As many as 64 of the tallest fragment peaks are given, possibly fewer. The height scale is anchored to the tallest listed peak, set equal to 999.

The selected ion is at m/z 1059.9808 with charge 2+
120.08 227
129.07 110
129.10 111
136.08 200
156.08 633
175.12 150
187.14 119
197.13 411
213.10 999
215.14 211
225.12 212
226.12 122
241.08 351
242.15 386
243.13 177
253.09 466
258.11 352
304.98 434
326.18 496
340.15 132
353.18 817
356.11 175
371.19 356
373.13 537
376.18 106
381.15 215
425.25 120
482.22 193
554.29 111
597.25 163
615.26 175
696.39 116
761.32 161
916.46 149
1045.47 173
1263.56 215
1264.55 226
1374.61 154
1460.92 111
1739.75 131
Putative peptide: ELQEDIQSMENTFEVIGH - 99%
Chemical formula: C90H139N23O34S
Intensity explained: 62%
Bonds covered: 10 of 17
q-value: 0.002
Source protein: Coiled-coil domain-containing protein 39 (Ccdc39, Q9D5Y1)
Residues: 749-766
Neutral mass: 2117.947 Da
Termini: one end was not made by the enzyme
What each peak is: 120.08 Imm-F; 156.08 y1; 213.10 y2; 215.14 a2; 225.12 b2-H2O; 242.15 int LQ; 243.13 b2; 258.11 int QE; 326.18 y3; 353.18 b3-H2O; 371.19 b3; 373.13 int QED; 425.25 y4; 482.22 b4-H2O; 554.29 y5; 597.25 b5-H2O; 615.26 b5; 916.46 y8; 1263.56 y11; 1374.61 y12-NH3

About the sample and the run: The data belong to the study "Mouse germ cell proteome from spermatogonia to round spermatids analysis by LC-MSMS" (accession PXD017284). Sample species: Mus musculus. Digestion protease: trypsin. Fragmentation: HCD; instrument: Q Exactive HF.